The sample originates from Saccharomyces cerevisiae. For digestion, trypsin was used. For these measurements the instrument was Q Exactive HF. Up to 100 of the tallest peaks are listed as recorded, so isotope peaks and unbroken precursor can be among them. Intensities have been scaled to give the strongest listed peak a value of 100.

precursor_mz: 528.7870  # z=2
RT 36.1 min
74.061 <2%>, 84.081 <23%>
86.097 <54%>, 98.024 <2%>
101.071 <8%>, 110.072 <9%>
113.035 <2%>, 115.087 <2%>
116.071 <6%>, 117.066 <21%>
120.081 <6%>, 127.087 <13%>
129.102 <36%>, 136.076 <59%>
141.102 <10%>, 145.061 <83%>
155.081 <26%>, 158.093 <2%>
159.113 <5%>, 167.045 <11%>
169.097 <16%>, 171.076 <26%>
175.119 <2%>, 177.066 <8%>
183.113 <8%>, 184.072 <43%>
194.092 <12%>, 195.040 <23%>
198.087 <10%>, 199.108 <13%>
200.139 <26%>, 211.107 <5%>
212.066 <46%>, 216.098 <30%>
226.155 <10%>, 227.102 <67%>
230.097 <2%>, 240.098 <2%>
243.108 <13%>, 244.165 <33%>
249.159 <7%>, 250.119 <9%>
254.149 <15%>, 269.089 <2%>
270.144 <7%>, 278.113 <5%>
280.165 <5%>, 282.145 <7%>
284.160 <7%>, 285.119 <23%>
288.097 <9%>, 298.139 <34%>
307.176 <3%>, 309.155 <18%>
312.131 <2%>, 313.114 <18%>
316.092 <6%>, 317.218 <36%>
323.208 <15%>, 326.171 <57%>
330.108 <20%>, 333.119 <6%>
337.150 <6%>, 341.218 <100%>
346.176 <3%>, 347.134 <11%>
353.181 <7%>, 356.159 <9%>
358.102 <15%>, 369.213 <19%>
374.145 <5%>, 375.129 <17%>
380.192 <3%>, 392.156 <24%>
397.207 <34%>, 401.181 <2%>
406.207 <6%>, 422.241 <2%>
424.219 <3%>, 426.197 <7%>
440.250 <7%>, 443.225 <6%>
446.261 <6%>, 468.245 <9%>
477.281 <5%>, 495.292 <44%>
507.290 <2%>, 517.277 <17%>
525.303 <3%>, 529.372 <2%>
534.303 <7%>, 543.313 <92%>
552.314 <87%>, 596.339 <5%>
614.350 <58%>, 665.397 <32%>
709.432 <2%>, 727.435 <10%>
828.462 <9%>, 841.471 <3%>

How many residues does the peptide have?
Its length is 11 residues.

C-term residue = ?
Lysine, symbol K.

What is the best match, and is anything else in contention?
SGANLAPEVAK (almost certain, 99%)

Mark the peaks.
imm K-17 84.081, imm L/I 86.097, a2 117.066, y1-18 129.102, b2 145.061, b3-18 198.087, y2-18 200.139, b3 216.098, int. GAN 243.108, int. APE 298.139, b4-18 312.131, b4-17 313.114, y3 317.218, int. PEV 326.171, int. APEV 397.207, b5-17 426.197, b5 443.225, y4 446.261, y5-18 525.303, y5 543.313, y6-18 596.339, y6 614.350, y7 727.435, y8 841.471